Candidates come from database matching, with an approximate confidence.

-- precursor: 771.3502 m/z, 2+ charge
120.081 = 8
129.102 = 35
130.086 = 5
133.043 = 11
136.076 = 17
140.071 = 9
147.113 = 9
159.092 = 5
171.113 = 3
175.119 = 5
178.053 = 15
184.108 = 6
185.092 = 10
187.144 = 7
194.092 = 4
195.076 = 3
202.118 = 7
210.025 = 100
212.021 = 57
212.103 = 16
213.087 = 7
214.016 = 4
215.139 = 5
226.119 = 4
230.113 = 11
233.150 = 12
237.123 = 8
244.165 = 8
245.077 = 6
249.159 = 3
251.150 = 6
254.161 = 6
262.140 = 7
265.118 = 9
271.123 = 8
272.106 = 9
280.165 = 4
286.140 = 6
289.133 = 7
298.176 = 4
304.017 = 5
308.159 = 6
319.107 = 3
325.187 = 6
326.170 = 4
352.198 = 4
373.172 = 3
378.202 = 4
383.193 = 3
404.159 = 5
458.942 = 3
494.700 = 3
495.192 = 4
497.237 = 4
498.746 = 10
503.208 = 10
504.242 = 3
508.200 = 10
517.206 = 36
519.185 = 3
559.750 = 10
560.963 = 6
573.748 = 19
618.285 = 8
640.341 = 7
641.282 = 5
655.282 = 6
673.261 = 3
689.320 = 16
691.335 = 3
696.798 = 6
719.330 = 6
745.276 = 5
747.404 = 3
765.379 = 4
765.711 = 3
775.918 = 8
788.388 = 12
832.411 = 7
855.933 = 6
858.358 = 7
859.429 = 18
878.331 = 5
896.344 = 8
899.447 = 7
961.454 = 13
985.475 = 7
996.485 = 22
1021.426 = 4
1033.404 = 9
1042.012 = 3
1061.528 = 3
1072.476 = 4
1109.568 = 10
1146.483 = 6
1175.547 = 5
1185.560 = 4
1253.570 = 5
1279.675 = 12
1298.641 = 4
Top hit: C(cam)KDDEFTHLYTL
Estimated confidence: secure, 99%
Mods: carbamidomethylation on C1
Calculated monoisotopic mass: 1540.6868 Da
Mass error: -0.6 ppm
Matched intensity: 24%
Protein match: Calreticulin (CALR, P27797)
Location: 163-174
Observed mass: 1540.686 Da
Fragment matches: b8++ at 517.206, b9++ at 573.748, Imm-Y at 136.076, y2 at 233.150, a1 at 133.043, b8-H2O++ at 508.200, b2-NH3 at 272.106, b8 at 1033.404, b7 at 896.344, Imm-F at 120.081, b2-H2O at 271.123, y10-H2O++ at 618.285, b2 at 289.133, b10++ at 655.282, b9 at 1146.483, b11-H2O++ at 696.798, b7-H2O at 878.331, y10 at 1253.570, y2-H2O at 215.139, b3 at 404.159, y3-H2O at 378.202, internal THL at 352.198, y11++ at 691.335, y6 at 747.404, b4 at 519.185

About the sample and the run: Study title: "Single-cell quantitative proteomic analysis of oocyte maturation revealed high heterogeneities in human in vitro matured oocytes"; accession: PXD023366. Species sampled: Homo sapiens. Enzymatic digestion was performed using trypsin. Measured on Q Exactive HF (HCD).